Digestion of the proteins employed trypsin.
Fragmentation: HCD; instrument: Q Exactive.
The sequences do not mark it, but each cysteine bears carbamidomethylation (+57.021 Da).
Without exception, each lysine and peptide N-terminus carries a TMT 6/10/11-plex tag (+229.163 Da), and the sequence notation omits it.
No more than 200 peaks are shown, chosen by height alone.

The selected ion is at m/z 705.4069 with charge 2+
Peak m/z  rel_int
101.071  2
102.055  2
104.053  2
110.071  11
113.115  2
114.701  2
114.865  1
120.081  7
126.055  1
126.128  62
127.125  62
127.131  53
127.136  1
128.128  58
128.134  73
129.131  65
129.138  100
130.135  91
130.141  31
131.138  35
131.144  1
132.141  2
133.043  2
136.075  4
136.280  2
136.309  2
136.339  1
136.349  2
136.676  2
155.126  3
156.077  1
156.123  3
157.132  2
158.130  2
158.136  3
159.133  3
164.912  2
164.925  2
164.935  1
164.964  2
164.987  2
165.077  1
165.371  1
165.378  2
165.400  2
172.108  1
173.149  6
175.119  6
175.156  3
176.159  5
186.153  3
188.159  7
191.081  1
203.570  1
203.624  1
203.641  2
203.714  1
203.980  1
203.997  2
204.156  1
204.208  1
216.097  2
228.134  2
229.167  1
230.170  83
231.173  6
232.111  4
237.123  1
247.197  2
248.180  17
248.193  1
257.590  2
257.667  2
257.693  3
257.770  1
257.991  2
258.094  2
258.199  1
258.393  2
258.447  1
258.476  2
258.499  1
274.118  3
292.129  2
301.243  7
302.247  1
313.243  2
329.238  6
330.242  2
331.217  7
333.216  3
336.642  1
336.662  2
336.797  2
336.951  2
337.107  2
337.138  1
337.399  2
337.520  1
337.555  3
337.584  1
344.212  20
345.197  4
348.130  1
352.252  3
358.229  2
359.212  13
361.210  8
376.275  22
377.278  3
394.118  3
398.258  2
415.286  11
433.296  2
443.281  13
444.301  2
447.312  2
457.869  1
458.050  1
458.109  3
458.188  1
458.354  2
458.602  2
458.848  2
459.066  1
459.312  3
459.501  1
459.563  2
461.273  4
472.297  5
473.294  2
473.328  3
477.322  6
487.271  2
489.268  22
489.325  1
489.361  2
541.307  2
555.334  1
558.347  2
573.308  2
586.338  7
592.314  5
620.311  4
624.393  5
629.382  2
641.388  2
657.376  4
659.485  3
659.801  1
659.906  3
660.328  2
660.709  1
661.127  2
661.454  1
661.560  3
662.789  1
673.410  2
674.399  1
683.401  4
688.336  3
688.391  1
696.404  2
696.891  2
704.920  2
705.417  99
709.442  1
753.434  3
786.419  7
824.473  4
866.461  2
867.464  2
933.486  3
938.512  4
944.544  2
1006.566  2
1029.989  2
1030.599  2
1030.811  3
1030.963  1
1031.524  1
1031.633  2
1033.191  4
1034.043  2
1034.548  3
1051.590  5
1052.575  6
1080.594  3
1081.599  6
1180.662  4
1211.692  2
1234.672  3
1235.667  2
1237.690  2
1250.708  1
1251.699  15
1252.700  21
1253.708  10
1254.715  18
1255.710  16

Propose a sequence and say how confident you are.
ELNAEFTK, almost certain, 99%

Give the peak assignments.
129.138 is reporter; 130.135 is reporter; 230.170 is cleaved tag; 128.134 is reporter; 129.131 is reporter; 126.128 is reporter; 127.125 is reporter; 128.128 is reporter; 127.131 is reporter; 131.138 is reporter; 130.141 is reporter; 376.275 is y1; 359.212 is b1; 786.419 is b5; 586.338 is b3; 331.217 is a1; 120.081 is F immonium; 477.322 is y2; 231.173 is cleaved tag M+1; 472.297 is b2; 1051.590 is y7; 624.393 is y3; 938.512 is y6; 824.473 is y5; 657.376 is b4; 933.486 is b6; 459.312 is y2-H2O; 753.434 is y4; 377.278 is y1 M+1; 696.891 is p-NH3 2+; 444.301 is a2; 696.404 is p-H2O 2+; 102.055 is E immonium; 132.141 is reporter M+1; 558.347 is a3; 629.382 is a4; 131.144 is reporter; 127.136 is reporter

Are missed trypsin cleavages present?
The peptide contains none.

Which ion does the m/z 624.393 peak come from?
m/z 624.393 is due to y3, that is, the last 3 residues (FTK), charge 1+.